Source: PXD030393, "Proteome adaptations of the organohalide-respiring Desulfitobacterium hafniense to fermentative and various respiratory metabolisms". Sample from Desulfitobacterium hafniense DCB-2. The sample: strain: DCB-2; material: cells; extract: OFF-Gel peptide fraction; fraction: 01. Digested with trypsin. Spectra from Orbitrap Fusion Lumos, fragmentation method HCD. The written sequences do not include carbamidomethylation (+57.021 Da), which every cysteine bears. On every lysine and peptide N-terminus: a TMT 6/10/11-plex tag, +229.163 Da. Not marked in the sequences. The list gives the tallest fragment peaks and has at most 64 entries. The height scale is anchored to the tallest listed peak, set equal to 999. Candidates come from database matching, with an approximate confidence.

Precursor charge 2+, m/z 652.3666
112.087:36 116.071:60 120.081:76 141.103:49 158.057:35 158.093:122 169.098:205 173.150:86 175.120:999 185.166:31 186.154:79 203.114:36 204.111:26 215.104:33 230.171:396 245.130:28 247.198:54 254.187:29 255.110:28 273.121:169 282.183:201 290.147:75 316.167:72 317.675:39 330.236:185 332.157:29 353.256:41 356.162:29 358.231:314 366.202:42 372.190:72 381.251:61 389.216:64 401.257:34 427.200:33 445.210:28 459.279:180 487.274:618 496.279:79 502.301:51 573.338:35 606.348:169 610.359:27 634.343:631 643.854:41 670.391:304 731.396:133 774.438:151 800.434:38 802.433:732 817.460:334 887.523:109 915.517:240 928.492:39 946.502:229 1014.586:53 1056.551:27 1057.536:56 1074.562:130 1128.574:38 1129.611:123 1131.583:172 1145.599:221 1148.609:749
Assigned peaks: [(112.09, "imm(R-NH3)"), (120.08, "imm(F)"), (141.10, "internal PA-CO"), (158.09, "y1-NH3"), (169.10, "internal PA"), (175.12, "y1"), (215.10, "internal VD"), (230.17, "intact tag"), (245.13, "internal FP"), (273.12, "y2-NH3"), (282.18, "internal PAI"), (290.15, "y2"), (316.17, "internal FPA"), (330.24, "a1"), (358.23, "b1"), (372.19, "y3-NH3"), (381.25, "internal PAIV"), (389.22, "y3"), (445.21, "internal EFPA"), (459.28, "a2"), (487.27, "b2"), (496.28, "internal PAIVD"), (502.30, "y4"), (573.34, "y5"), (606.35, "a3"), (634.34, "b3"), (643.85, "parent-NH3^2"), (670.39, "y6"), (731.40, "b4"), (774.44, "a5"), (800.43, "y7-NH3"), (802.43, "b5"), (817.46, "y7"), (887.52, "a6"), (915.52, "b6"), (928.49, "y8-H2O"), (946.50, "y8"), (1014.59, "b7"), (1129.61, "b8")]
What it could be:
- QEFPAIVDR, probability 99%
Mods: only the fixed ones; Molecular formula: C56[13C]4H95N14[15N]O17; Share of listed intensity explained: 78%; From protein: CO-methylating acetyl-CoA synthase (Dhaf_2797, B8FXA2); Order not shown by the fragments: none